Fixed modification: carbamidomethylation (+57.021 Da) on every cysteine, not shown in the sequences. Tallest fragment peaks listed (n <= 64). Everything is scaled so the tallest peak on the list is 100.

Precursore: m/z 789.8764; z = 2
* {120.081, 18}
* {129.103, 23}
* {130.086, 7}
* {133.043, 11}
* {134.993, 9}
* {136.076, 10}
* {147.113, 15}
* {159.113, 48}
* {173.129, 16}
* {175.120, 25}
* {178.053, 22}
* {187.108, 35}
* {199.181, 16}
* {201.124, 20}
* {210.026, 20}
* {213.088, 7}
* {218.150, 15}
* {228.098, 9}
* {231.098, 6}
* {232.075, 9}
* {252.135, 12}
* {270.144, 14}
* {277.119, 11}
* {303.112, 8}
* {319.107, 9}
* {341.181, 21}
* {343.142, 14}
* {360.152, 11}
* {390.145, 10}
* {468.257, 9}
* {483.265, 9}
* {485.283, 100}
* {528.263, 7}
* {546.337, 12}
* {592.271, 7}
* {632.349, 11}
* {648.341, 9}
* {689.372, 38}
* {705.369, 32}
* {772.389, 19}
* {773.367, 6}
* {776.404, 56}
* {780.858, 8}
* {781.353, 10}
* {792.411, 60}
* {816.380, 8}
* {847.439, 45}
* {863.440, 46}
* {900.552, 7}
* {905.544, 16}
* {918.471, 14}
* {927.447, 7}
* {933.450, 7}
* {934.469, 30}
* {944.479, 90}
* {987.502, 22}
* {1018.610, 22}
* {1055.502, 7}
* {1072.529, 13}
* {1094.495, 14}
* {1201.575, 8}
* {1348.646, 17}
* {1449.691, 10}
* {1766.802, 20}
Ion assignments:
147.113,y1 +K
218.150,y2 +A
944.479,y8
1072.529,y9 +Q
1201.575,y10 +E
1348.646,y11 +F
1449.691,y12 +T
231.098,b2 +ET
129.103,y1-H2O
130.086,y1-NH3
201.124,y2-NH3
927.447,y8-NH3
1055.502,y9-NH3
528.263,y9-NH3^2+
213.088,b2-H2O
360.152,b3-H2O
780.858,precursor-H2O^2+
781.353,precursor-NH3^2+
120.081,F immonium
Sequence: ETFEQPSQREEAK
Assignment confidence: secure
Modified residues: none
Chemical formula: C66H103N19O26
Precursor mass error: +3.9 ppm
Explained intensity: 24%
Backbone bonds with an ion: 7 of 12
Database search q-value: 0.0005
Precursor neutral mass: 1577.738 Da

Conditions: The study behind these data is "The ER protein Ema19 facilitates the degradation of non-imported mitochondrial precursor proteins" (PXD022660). Species listed for the study: Chlamydomonas reinhardtii and Saccharomyces cerevisiae. Recorded for this sample: material: cell lysate; medium: full medium with 2% glucose; extract: GFP-Trap co-immunoprecipitation, on-bead tryptic digest. The sample was digested using trypsin. Spectrometer: Q Exactive HF. Fragment m/z values are singly charged equivalents where a charge could be assigned, and as recorded otherwise.